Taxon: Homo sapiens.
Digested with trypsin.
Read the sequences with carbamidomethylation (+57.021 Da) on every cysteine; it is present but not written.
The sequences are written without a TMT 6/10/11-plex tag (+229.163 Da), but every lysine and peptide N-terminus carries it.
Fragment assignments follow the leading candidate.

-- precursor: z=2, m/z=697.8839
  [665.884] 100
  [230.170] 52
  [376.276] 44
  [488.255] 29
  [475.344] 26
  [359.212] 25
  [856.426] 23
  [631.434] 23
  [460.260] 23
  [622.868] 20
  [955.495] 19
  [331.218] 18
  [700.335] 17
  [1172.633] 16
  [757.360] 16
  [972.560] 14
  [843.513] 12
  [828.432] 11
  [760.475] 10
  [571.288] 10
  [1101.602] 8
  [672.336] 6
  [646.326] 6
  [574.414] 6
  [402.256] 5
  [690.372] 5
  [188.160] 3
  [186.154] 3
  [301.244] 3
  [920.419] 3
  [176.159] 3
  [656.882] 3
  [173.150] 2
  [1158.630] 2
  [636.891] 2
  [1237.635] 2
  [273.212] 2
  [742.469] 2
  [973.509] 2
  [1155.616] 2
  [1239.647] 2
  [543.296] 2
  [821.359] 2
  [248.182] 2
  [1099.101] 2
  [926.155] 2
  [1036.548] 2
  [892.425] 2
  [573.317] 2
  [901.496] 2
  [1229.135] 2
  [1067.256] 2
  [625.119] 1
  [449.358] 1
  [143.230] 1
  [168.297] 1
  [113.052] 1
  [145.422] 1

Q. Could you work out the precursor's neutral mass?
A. From (m/z − 1.00728) × 2 we get 1393.753 Da.

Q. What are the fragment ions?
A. 230.17: intact tag, 331.22: a1, 359.21: b1, 376.28: y1, 460.26: a2, 475.34: y2, 488.26: b2, 571.29: b3-CH4SO, 574.41: y3, 631.43: y4, 665.88: prec-CH4SO 2+, 700.34: b4-CH4SO, 742.47: y5-H2O, 757.36: b5-CH4SO, 760.48: y5, 821.36: b5, 843.51: y6-CH4SO, 856.43: b6-CH4SO, 892.43: a6, 920.42: b6, 955.50: b7-CH4SO, 972.56: y7-CH4SO, 1036.55: y7

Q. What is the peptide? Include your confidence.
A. EEM[+15.9949]EGVVK
Confidence in the match: firm, 99%
Other candidates: n/a

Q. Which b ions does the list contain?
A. b1, b2, b5 and b6.

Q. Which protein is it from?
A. Serine/threonine-protein kinase TBK1 (TBK1, Q9UHD2), residues 695 to 702.

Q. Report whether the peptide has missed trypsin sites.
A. Count: 0.